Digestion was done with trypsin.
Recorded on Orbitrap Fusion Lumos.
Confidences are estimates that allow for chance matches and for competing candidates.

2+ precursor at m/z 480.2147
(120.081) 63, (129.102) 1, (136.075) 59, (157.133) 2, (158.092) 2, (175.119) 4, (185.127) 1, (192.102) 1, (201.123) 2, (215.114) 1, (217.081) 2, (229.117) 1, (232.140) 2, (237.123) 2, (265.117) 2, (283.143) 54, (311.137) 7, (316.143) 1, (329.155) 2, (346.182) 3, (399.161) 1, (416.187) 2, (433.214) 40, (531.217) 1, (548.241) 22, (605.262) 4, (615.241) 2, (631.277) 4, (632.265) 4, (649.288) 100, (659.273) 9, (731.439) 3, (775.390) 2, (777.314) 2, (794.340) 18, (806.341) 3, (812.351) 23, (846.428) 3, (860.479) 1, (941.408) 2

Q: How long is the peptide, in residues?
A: Peptide length = 8 residues.

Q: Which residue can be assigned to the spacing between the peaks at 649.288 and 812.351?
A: A gap of 163.063 fits tyrosine (Y), residue mass 163.063.

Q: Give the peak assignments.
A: [(175.119, "y1"), (232.140, "y2"), (346.182, "y3"), (433.214, "y4"), (548.241, "y5"), (649.288, "y6"), (812.351, "y7"), (311.137, "b2"), (158.092, "y1-NH3"), (215.114, "y2-NH3"), (329.155, "y3-NH3"), (416.187, "y4-NH3"), (531.217, "y5-NH3"), (631.277, "y6-H2O"), (632.265, "y6-NH3"), (316.143, "y6-H2O²⁺"), (794.340, "y7-H2O"), (283.143, "a2"), (217.081, "internal-TD"), (237.123, "internal-YT-CO"), (265.117, "internal-YT"), (120.081, "immonium F"), (136.075, "immonium Y")]

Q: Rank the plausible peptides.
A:
1. FYTDSNGR - very strong, 99%

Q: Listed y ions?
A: y1, y2, y3, y4, y5, y6 and y7.

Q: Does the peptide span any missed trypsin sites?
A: There are none.

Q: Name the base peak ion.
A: m/z: 649.288 | Ion: y6 | Description: the last 6 residues (TDSNGR), charge 1+